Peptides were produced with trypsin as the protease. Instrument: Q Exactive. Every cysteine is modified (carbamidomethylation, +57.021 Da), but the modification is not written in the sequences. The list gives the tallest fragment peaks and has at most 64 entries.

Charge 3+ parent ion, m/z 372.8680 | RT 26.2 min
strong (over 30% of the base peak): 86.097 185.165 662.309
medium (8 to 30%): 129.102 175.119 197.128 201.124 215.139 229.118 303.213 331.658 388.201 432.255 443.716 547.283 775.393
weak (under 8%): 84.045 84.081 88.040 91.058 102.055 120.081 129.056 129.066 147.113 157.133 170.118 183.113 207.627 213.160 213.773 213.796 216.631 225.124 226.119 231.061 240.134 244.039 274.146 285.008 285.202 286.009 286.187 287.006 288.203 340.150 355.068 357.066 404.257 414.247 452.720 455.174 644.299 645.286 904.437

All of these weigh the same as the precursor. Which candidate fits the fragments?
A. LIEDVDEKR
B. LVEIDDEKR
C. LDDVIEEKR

B
Matched fragment ions of the b and y series: 6 for A, 13 for B and 5 for C.

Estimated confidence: very strong, 99%
Peak annotations: 84.045 imm E-H2O, 84.081 imm K-NH3, 86.097 imm L/I, 88.040 imm D, 102.055 imm E, 175.119 y1, 185.165 a2, 201.124 internal-VE-CO, 207.627 y3-H2O++, 213.160 b2, 216.631 y3++, 229.118 internal-VE, 231.061 internal-DD, 274.146 y4++, 285.202 y2-H2O, 286.187 y2-NH3, 303.213 y2, 331.658 y5++, 388.201 y6++, 414.247 y3-H2O, 432.255 y3, 443.716 y7-H2O++, 452.720 y7++, 547.283 y4, 644.299 y5-H2O, 645.286 y5-NH3, 662.309 y5, 775.393 y6, 904.437 y7